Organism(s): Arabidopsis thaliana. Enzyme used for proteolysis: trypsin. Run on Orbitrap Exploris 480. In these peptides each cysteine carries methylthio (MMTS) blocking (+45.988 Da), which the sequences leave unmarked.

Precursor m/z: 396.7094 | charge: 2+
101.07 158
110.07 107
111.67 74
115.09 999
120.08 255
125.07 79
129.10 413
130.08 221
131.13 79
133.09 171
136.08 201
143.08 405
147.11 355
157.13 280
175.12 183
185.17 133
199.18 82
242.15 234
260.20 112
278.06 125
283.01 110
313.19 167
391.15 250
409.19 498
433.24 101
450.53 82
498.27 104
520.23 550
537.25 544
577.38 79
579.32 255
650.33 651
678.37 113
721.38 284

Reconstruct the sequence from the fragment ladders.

The 2+ precursor at m/z 396.7094 corresponds to a neutral mass of 791.404 Da.

Series: y; read from: C-terminus; start: water plus a proton (19.018):
y1 147.11: +128.09 = K
y2 260.20: +113.09 = L/I
y3 409.19: +148.99 = C(+45.99)
y4 537.25: +128.06 = Q
y5 650.33: +113.08 = L/I
y6 721.38: +71.05 = A
Subtracting the last y ion from MH+: 71.03 = A

The spectrum is assigned to AAIQCLK, calculated mass 791.403 Da. Note that the steps do not separate L from I.

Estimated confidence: high, 99%
Peak annotations:
101.07: imm Q
115.09: a2
125.07: b2-H2O
129.10: y1-H2O
130.08: y1-NH3
143.08: b2
147.11: y1
242.15: internal IQ
260.20: y2
278.06: internal QC
313.19: internal AIQ
391.15: internal IQC
409.19: y3
520.23: y4-NH3
537.25: y4
650.33: y5
721.38: y6